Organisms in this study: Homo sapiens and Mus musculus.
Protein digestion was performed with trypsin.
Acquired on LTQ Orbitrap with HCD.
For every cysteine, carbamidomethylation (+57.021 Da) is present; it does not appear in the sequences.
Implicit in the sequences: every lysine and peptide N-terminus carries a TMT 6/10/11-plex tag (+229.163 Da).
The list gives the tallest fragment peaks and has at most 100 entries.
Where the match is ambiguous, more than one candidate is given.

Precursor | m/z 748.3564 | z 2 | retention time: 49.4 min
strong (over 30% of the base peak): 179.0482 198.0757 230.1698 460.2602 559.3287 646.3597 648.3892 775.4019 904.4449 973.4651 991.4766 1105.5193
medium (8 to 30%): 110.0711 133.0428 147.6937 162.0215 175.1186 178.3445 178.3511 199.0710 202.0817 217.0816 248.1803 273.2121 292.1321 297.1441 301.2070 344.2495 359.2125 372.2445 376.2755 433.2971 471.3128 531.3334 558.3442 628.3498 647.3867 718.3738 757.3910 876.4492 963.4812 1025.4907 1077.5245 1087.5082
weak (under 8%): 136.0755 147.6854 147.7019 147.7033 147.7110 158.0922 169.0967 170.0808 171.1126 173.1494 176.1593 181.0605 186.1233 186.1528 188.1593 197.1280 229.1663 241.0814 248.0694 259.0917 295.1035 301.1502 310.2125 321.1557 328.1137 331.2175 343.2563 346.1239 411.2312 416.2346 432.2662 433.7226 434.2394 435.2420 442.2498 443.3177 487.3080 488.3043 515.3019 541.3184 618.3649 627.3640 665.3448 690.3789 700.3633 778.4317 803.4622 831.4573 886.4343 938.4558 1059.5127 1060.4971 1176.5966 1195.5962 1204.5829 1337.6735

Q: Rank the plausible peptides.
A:
  ETVSEESNVLC (very high)

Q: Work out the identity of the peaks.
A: 179.05 (y(1)), 292.13 (y(2)), 359.21 (b(1)), 460.26 (b(2)), 559.33 (b(3)), 646.36 (b(4)), 775.40 (b(5)), 904.44 (b(6)), 991.48 (b(7)), 1105.52 (b(8)), 1204.58 (b(9)), 442.25 (b(2)-H2O), 541.32 (b(3)-H2O), 628.35 (b(4)-H2O), 757.39 (b(5)-H2O), 886.43 (b(6)-H2O), 973.47 (b(7)-H2O), 1087.51 (b(8)-H2O), 331.22 (a(1)), 432.27 (a(2)), 531.33 (a(3)), 618.36 (a(4)), 876.45 (a(6)), 963.48 (a(7)), 1077.52 (a(8)), 1176.60 (a(9)), 199.07 (int SE-H2O), 202.08 (int SN), 217.08 (int SE), 241.08 (int EE-H2O), 259.09 (int EE), 301.15 (int SNV), 328.11 (int SEE-H2O), 346.12 (int SEE), 133.04 (Imm-C(cam)), 230.17 (whole tag)

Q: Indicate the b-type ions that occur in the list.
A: b1, b2, b3, b4, b5, b6, b7, b8 and b9.

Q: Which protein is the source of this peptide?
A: Elongation factor 2 (EEF2, P13639, Homo sapiens), residues 581 to 591 (shared; other genes: 1).